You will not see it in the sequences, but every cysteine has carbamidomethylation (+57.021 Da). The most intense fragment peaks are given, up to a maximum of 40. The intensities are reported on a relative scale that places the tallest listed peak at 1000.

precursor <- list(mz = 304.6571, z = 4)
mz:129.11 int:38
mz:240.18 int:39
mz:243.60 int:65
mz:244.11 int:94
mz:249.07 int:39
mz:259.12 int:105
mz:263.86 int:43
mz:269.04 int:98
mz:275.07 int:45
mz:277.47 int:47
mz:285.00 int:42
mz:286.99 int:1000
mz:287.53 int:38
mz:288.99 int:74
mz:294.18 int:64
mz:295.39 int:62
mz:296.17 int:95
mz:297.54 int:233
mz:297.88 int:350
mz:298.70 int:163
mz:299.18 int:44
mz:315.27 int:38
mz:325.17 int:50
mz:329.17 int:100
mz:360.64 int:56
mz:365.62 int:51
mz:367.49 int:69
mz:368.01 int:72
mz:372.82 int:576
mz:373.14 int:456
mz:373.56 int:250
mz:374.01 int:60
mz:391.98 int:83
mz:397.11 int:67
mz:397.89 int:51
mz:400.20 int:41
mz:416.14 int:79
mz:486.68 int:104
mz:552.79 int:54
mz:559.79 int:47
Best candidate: VMHQPHAGNPK (prob. 98%)
Precursor mass error: +1.2 ppm
Labelled peaks: 244.11 = y2+ +PK, 243.60 = y5++ +AGN, 360.64 = y7++ +PH, 329.17 = y9+++ +HQ, 372.82 = y10+++ +M, 368.01 = b3+ +VMH, 297.54 = b5++ +QP, 365.62 = b6++ +H, 286.99 = b8+++ +AG, 486.68 = b9++ +N

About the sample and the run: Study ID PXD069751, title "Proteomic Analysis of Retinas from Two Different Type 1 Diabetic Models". The sample was taken from Mus musculus. Conditions of this sample: material: retina. Proteins were cut into peptides with trypsin. Instrument used: Orbitrap Eclipse. Fragmentation used: CID. Fragment tolerance: 0.5 m/z.